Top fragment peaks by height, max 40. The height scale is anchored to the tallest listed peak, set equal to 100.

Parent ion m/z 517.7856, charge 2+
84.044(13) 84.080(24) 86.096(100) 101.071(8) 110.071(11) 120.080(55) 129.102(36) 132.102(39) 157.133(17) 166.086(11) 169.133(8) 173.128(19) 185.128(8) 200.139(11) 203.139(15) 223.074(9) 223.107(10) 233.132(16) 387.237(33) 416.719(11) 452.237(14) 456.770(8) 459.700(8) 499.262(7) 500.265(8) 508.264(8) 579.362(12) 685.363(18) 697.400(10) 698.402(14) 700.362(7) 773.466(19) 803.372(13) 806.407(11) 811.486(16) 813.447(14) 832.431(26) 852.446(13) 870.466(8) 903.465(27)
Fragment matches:
132.10: y1 +L
203.14: y2 +A
685.36: b6
832.43: b7 +F
416.72: b7^2+
903.47: b8 +A
452.24: b8^2+
185.13: y2-H2O
84.04: imm(Q-NH3)
84.08: imm(K-NH3)
86.10: imm(L/I)
101.07: imm(Q)
120.08: imm(F)
Assignment: KLSQNNFAL (85%)
Molecular formula: C46H75N13O14
Monoisotopic mass: 1033.5556 Da
Precursor mass error: +1.0 ppm
Intensity explained: 50%
Bonds covered: 3 of 8
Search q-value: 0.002
Neutral mass: 1033.557 Da
Order taken from the database: K1-N6

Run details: The sample analysed here came from Homo sapiens. Sample preparation did not include digestion with a protease. Recorded with HCD fragmentation (instrument: Orbitrap Fusion).